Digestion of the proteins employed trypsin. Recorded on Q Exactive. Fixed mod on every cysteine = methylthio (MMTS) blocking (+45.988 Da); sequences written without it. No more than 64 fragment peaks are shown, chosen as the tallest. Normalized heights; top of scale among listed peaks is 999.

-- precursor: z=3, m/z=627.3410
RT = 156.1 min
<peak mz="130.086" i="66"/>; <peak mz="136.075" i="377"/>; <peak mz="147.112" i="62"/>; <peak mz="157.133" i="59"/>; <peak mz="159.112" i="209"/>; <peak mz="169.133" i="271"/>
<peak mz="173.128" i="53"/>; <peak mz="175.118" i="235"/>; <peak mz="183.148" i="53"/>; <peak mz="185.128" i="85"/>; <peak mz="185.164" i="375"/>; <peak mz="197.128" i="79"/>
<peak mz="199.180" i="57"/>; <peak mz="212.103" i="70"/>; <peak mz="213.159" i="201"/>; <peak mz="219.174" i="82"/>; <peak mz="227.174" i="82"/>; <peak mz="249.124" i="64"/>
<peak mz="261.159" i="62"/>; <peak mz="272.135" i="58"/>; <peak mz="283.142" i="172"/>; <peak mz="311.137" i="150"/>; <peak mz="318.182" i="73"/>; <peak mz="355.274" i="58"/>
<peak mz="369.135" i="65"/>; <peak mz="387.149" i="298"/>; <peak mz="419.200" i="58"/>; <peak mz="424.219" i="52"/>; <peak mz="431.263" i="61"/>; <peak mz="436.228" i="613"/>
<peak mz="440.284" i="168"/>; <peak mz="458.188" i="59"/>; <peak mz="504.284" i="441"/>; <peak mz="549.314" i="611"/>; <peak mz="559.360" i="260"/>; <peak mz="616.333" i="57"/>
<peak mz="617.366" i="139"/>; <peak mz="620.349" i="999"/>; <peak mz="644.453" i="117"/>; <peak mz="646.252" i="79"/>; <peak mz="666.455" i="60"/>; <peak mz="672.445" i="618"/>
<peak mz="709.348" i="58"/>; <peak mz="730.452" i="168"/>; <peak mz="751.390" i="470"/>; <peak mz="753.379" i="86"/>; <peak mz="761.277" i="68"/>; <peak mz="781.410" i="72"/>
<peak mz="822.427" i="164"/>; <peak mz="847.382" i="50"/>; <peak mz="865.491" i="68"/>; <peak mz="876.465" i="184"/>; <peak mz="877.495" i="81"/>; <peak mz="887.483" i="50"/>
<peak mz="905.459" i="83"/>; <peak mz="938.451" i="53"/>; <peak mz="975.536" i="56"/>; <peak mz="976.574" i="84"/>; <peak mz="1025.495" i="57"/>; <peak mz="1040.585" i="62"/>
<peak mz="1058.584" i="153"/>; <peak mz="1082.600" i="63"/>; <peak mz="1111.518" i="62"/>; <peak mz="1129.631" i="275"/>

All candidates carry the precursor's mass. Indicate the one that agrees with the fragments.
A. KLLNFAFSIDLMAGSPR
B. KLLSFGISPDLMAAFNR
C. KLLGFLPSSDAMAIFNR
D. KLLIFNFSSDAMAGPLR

The answer is C, KLLGFLPSSDAMAIFNR. Matched fragment ions of the b and y series: 3 for A, 7 for B, 13 for C and 3 for D.

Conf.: confident, 99%
What each peak is:
175.118	y1
436.228	y3
549.314	y4
620.349	y5
751.390	y6
822.427	y7
1111.518	y10
876.465	y16++
355.274	b3
559.360	b5
672.445	b6
1058.584	b10
1129.631	b11
272.135	y2-NH3
419.200	y3-NH3
169.133	b3-H2O++
1040.585	b10-H2O
157.133	int(AI-CO)
185.128	int(AI)
199.180	int(LL-CO)
227.174	int(LL)
261.159	int(FL)
318.182	int(LGF)
387.149	int(PSSD)
431.263	int(LLGF)
458.188	int(PSSDA)